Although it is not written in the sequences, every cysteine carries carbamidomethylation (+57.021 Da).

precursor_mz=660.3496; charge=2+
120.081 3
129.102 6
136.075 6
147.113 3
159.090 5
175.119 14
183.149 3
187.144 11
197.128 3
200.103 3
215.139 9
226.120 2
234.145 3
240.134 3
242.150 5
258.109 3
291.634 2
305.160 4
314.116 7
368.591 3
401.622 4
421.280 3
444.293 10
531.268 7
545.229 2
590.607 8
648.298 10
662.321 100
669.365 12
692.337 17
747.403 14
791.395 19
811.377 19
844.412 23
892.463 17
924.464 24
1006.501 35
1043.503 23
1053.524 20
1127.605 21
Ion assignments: y9 = 1006.501; y6 = 692.337; a2 = 187.144; b2 = 215.139; y1-18 = 129.102; imm. W = 159.090; y1 = 147.113; b2-18 = 197.128; y2 = 234.145
Matches:
1. TLVNTVSNAWSK (99%)
Monoisotopic mass: 1318.6881 Da
Error: -2.6 ppm
Share of listed intensity explained: 19%
Cleavages seen: 5 of 11
Observed mass: 1318.685 Da
Order not fixed by the main ion series: T1-L2, N4-V6, S7-W10

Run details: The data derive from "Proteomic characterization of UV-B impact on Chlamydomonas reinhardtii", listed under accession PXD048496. Origin (species): Chlamydomonas reinhardtii. The sample: material: cells, membrane-enriched pellet; treatment: UV-B; time: 16 h; medium: High Salt Medium. Protein digestion was performed with trypsin. Run on Q Exactive HF.